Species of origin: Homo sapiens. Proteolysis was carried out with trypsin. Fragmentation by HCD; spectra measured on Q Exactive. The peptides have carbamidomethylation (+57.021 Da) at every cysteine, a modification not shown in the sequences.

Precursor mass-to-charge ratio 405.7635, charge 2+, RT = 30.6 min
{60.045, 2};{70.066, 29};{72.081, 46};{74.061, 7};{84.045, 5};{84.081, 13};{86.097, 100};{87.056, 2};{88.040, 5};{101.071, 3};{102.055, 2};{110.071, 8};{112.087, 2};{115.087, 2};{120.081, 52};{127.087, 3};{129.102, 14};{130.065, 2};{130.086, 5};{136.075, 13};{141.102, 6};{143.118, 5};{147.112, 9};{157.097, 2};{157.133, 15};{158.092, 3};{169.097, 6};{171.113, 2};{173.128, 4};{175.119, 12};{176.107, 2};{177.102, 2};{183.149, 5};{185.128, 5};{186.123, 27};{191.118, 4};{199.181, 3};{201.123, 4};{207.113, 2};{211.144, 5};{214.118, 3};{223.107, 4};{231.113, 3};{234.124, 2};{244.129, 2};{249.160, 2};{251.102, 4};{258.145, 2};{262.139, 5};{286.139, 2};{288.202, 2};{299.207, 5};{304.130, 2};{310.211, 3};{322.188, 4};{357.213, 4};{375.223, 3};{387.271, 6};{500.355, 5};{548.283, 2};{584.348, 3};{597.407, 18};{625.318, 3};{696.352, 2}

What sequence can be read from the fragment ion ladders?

The precursor has m/z 405.7635 and charge 2+, which gives a neutral mass of 809.512 Da.

Reading the y ions from the C-terminus, with water plus a proton (19.018) as the start:
y1 175.119: +156.101 = R
y2 288.202: +113.083 = L/I
y3 387.271: +99.069 = V
y4 500.355: +113.084 = L/I
y5 597.407: +97.052 = P
Last y ion to whole peptide (MH+): 213.11 = a gap (could be G + R, or N + V, in either order)

Partial sequence: <gap 213.11>PLVLR. Read L as L or I.

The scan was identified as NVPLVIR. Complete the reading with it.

213.11 Da is NV, whose residues add up to 213.111.
Calculated mass 809.512 Da; observed 809.512 Da.

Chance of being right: 0.98
Peak identities:
  175.119 y1+ +R
  288.202 y2+ +I
  387.271 y3+ +V
  500.355 y4+ +L
  597.407 y5+ +P
  299.207 y5++
  214.118 b2+ +NV
  158.092 y1-NH3+
  87.056 a1+
  186.123 a2+
  183.149 PL-CO internal
  211.144 PL internal
  310.211 VPL internal
  70.066 imm(P)
  72.081 imm(V)
  86.097 imm(L/I)
  112.087 imm(R-NH3)